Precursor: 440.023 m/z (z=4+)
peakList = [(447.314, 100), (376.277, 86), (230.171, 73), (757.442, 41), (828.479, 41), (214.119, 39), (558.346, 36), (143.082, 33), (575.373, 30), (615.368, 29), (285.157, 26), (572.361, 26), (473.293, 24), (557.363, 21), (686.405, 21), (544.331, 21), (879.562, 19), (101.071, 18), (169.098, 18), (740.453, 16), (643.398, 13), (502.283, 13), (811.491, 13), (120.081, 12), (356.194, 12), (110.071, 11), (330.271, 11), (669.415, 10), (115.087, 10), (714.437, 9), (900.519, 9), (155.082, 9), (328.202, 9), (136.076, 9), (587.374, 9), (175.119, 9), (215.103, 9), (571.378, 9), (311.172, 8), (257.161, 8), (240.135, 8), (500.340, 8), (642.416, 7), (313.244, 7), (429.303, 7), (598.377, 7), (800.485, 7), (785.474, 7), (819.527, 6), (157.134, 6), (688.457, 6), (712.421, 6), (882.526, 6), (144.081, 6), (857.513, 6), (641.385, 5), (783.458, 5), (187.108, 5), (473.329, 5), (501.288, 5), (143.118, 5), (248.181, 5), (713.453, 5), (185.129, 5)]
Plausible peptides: {"VDK(tmt)AAAAAAALQAK(tmt)": 0.99}
Chemical formula: C72[13C]8H139N19[15N]2O22
Explained intensity: 54%
Bonds covered: 9 of 13
Protein match: Large ribosomal subunit protein uL4 (RPL4, P36578)
Protein positions: 351-364
Precursor neutral mass: 1756.063 Da
What each peak is: [(376.277, "y1 +K(tmt)"), (447.314, "y2 +A"), (575.373, "y3 +Q"), (688.457, "y4 +L"), (215.103, "b2 +VD"), (572.361, "b3 +K(tmt)"), (643.398, "b4 +A"), (714.437, "b5 +A"), (785.474, "b6 +A"), (429.303, "y2-H2O"), (557.363, "y3-H2O"), (558.346, "y3-NH3"), (187.108, "a2"), (214.119, "AAA internal"), (285.157, "AAAA internal"), (500.340, "K(tmt)AA internal"), (544.331, "DK(tmt)A internal"), (571.378, "K(tmt)AAA internal"), (615.368, "DK(tmt)AA internal"), (101.071, "imm(Q)"), (230.171, "cleaved tag")]

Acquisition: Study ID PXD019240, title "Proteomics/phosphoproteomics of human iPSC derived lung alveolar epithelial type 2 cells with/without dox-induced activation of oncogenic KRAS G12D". The sample material stems from Homo sapiens. Sample details: strain: iPSC line with NKX2-1 GFP and SFTPC tdTomato reporters; material: iPSC-derived alveolar epithelial type 2 cells; genotype: doxycycline-inducible KRAS G12D in AAVS1; extract: whole proteome; tmt mix: doxycycline vs vehicle. Cleavage enzyme: trypsin. Instrument of acquisition: Q Exactive HF-X. Fragment m/z values are singly charged equivalents where a charge could be assigned, and as recorded otherwise.